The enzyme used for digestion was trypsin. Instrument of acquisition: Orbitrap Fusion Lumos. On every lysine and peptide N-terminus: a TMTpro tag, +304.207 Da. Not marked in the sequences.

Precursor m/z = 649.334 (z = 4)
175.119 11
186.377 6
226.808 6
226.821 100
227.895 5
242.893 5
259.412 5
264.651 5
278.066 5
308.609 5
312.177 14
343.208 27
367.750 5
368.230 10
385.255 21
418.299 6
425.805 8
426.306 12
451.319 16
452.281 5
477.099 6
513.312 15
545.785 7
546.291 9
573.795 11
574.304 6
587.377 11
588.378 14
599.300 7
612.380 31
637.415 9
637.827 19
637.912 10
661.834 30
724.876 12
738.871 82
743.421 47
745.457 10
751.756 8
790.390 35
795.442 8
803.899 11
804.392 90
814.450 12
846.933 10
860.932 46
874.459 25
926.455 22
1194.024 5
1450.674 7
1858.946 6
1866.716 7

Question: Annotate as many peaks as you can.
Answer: y1 +R = 175.119, y3 +PL = 385.255, y4 +Q = 513.312, y5 +V = 612.380, y6 +M = 743.421, y7 +M = 874.459, y15++ = 803.899, b10++ = 661.834, b12++ +PG = 738.871, b13++ +M = 804.392, b14++ +L = 860.932, b15++ +M = 926.455, y3-NH3 = 368.230

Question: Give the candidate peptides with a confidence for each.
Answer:
1. TVDDRPYGGGPGMLMMVQPLR (99%)